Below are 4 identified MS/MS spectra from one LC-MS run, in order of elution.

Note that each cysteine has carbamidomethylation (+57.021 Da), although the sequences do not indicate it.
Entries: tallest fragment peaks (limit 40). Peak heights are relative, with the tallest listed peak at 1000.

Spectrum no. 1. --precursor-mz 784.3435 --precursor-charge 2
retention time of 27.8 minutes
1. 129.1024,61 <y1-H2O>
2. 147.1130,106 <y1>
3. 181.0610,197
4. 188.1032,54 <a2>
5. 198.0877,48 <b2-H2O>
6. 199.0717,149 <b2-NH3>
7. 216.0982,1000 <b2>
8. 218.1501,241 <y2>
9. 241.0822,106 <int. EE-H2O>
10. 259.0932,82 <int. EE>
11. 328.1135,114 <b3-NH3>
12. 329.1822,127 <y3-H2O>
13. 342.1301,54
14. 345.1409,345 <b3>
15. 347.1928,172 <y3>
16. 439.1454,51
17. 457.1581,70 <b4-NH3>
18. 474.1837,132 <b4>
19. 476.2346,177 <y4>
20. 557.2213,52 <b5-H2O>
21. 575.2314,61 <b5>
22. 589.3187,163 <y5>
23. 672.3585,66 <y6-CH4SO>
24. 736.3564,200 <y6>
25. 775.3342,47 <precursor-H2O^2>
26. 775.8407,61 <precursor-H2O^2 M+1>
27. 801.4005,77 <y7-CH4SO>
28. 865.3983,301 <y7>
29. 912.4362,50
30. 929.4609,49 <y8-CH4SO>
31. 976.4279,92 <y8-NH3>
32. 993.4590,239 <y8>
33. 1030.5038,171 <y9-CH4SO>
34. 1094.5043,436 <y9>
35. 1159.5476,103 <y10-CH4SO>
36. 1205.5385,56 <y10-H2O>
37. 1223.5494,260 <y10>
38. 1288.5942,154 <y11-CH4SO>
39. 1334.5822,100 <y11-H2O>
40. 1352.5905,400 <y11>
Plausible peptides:
  SQEETQEM(ox)LEEAK (almost certain, 99%)
Cleavages seen: 11 of 12

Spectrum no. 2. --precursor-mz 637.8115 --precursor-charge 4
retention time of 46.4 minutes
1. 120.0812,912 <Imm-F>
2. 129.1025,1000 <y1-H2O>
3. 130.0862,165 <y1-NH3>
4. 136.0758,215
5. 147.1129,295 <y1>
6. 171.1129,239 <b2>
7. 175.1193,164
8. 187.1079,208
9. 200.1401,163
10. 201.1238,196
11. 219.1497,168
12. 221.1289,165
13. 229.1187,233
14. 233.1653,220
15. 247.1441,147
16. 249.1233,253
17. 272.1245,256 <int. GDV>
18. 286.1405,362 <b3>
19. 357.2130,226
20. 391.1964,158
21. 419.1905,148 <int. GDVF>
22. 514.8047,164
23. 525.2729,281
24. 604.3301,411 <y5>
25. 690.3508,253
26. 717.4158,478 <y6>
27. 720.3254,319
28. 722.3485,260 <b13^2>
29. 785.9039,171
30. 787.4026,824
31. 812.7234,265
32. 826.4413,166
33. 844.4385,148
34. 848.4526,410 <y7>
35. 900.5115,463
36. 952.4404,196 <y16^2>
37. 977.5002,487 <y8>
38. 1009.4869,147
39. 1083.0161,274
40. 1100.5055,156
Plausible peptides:
  IGDVFISHSQEETQEMLEEAKK (highly likely, 90%)
Cleavages seen: 9 of 21

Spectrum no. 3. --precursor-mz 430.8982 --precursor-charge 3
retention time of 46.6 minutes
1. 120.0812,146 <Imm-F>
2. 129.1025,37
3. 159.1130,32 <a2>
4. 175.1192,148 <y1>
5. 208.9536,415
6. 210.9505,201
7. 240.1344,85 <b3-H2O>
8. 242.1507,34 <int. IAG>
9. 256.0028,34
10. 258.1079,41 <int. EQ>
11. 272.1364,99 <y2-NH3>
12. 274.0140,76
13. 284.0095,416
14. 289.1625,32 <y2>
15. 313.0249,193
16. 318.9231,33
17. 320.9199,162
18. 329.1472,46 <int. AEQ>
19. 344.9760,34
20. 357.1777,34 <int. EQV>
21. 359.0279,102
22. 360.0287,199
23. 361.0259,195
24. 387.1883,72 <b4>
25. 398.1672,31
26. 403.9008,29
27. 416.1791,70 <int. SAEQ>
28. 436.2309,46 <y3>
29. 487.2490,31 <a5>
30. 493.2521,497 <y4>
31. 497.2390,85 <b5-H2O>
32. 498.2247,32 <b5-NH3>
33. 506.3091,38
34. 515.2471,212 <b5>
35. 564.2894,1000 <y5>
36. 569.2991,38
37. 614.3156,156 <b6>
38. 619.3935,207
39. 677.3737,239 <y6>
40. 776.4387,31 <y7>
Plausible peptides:
  VSAEQVIAGFNR (almost certain, 99%)
Cleavages seen: 8 of 11

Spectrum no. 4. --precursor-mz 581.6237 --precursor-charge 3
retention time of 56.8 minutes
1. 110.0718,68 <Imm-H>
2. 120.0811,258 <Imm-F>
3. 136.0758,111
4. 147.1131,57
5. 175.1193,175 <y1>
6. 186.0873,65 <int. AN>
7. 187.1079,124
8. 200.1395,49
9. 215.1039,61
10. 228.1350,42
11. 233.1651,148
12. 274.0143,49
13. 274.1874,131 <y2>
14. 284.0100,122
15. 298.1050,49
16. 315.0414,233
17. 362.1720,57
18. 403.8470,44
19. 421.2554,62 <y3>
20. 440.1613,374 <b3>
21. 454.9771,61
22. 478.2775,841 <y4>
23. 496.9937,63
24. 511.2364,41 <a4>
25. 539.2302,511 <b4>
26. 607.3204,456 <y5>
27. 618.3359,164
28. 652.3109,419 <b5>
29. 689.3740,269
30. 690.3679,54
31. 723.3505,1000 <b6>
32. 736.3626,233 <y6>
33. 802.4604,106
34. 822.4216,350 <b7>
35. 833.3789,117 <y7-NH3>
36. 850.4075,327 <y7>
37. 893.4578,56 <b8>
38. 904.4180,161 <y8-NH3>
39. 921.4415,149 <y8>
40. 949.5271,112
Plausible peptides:
  (ac)-MEHVLAVANEEGFVR (almost certain, 99%)
Cleavages seen: 12 of 14

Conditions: The sample under study is from Homo sapiens. Method used for fragmentation: HCD.